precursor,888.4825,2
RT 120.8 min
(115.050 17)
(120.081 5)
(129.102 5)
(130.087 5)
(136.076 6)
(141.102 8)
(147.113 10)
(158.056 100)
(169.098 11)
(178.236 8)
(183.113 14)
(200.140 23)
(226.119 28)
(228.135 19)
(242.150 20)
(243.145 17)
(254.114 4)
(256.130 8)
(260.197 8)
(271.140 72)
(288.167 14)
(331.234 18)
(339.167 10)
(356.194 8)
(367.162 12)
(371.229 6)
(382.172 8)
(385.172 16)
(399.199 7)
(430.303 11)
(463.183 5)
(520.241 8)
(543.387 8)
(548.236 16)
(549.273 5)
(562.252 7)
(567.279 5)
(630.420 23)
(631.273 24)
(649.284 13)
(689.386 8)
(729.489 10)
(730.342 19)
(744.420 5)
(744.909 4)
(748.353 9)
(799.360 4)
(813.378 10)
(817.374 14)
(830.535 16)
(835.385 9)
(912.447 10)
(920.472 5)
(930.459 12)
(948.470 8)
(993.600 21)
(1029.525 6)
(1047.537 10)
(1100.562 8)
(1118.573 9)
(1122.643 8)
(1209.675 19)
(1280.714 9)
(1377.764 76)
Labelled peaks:
mz,ion
147.11,y1 +K
260.20,y2 +I
331.23,y3 +A
430.30,y4 +V
543.39,y5 +L
630.42,y6 +S
729.49,y7 +V
830.54,y8 +T
993.60,y9 +Y
1122.64,y10 +E
1209.68,y11 +S
1280.71,y12 +A
1377.76,y13 +P
689.39,y13 2+
158.06,b1 +[Carbamyl]-N
271.14,b2 +L
399.20,b3 +Q
129.10,y1-H2O
130.09,y1-NH3
744.91,y14-NH3 2+
254.11,b2-NH3
382.17,b3-NH3
243.15,a2
141.10,PA-CO internal
169.10,PA internal
226.12,QP internal
242.15,LQ internal
256.13,PAS internal
371.23,SLVA internal
385.17,PASE internal
548.24,PASEY internal
649.28,PASEYT internal
136.08,imm. Y
Peptide call: [Carbamyl]-NLQPASEYTVSLVAIK
Conf.: 85%
Mods: carbamylation on the N-terminus | Elemental formula: C79H130N20O26 | Monoisotopic mass: 1774.9465 Da | Precursor mass error: +2.2 ppm | Explained intensity: 65% | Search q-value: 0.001

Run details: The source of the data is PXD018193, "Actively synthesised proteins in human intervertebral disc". Sample from Homo sapiens. Sample details: material: nucleus pulposus; treatment: ex vivo explant culture with heavy arginine and lysine in hypoxia (1% oxygen); time: 7 days; medium: arginine- and lysine-free alpha-MEM with 10% dialysed FBS, Arg6 and Lys4. Protease for the digest: trypsin. Mass spectrometer: Orbitrap Fusion Lumos. Fragmentation method: HCD.